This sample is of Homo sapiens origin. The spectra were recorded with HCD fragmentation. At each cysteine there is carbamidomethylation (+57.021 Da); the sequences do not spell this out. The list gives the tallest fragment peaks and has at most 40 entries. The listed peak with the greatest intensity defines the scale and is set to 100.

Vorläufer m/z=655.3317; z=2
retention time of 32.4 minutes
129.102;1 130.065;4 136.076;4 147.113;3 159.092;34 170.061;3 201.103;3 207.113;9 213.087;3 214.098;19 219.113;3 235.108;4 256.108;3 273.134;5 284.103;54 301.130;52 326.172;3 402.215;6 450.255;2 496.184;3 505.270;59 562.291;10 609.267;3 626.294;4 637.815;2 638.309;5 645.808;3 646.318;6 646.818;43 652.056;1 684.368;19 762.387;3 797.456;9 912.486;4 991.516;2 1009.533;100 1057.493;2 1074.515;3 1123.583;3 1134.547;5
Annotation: y1 +K at 147.11, y4 +TTT at 450.26, y6 +PH at 684.37, y7 +L at 797.46, y8 +D at 912.49, y9 +P at 1009.53, y9^2+ at 505.27, y10 +N at 1123.58, y10^2+ at 562.29, b2 +WN at 301.13, b5 +PDL at 626.29, y1-H2O at 129.10, y9-H2O at 991.52, b2-NH3 at 284.10, b4-NH3 at 496.18, b5-NH3 at 609.27, a2 at 273.13, parent-NH3^2+ at 646.82, int(PD) at 213.09, int(PDL) at 326.17, imm W at 159.09
Peptide: WNPDLPHTTTK, probability 99%
Modified residues: none
Formula: C59H88N16O18
Calculated mass: 1308.6463 Da
Explained intensity: 83%
Protein: Protein kinase C and casein kinase substrate in neurons protein 1 (PACSIN1, Q9BY11)
Stretches of unproven order: P6-H7